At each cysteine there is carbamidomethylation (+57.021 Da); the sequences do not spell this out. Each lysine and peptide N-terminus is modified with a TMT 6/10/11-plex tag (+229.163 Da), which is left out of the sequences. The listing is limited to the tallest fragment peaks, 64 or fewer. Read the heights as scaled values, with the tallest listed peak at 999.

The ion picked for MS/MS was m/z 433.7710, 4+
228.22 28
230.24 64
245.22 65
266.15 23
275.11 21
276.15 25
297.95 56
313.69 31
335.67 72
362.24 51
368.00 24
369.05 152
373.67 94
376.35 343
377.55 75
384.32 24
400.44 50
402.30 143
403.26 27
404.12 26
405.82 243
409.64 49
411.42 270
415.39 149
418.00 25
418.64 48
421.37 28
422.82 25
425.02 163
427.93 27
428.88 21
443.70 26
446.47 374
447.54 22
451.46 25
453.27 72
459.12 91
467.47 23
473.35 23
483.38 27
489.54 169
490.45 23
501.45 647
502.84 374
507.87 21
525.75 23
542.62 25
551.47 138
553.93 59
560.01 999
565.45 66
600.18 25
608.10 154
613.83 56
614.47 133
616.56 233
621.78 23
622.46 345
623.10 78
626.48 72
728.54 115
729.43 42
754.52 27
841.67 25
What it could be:
* ATVLNLHQHLK, probability 99%
Molecular formula: C73[13C]8H136N20[15N]2O19
Calculated mass: 1731.0561 Da
Error: -0.7 ppm
Share of listed intensity explained: 71%
Backbone bonds with an ion: 9 of 10
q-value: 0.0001
Measured neutral mass: 1731.055 Da
Interpreted peaks: 560.01 -> y7++, 501.45 -> b3+, 446.47 -> y5++, 502.84 -> y6++, 622.46 -> b9++, 376.35 -> y1+, 411.42 -> y8+++, 616.56 -> y8++, 489.54 -> y2+, 608.10 -> y8-NH3++, 415.39 -> b9+++, 402.30 -> b2+, 614.47 -> b4+, 728.54 -> b5+, 373.67 -> y7+++, 377.55 -> y1+ M+1, 626.48 -> y3+, 553.93 -> b8++, 729.43 -> b5+ M+1, 421.37 -> b6++, 754.52 -> y4+, 403.26 -> b2+ M+1, 483.38 -> b3-H2O+, 841.67 -> b6+, 384.32 -> b2-H2O+, 473.35 -> a3+, 490.45 -> y2+ M+1

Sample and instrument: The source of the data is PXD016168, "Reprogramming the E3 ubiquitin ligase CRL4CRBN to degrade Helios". Sample species: Homo sapiens. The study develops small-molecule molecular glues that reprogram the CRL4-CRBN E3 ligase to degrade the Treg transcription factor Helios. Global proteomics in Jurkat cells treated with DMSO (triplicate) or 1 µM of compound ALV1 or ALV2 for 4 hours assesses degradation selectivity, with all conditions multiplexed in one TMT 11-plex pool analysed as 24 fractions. Proteins were digested with trypsin. Instrument = Orbitrap Fusion Lumos; fragmentation = CID. MS2 resolution: low (0.5 m/z tolerance).